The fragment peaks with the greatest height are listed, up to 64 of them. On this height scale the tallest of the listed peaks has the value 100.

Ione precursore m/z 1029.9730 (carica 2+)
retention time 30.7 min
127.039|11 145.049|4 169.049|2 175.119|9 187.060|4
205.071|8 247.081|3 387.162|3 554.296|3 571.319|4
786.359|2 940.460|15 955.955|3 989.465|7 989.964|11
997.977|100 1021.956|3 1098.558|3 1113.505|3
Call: DRDANNQM(ox)GVNWAGPIER
Reliability: 0.60
Competing matches: none of these, 0.40
Ion assignments: prec-CH4SO²⁺ (997.977), y1 (175.119), y5 (571.319), y5-NH3 (554.296), b3 (387.162), y10 (1098.558)

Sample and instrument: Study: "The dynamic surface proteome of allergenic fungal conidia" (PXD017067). The digest was prepared with trypsin. Which instrument? Q Exactive.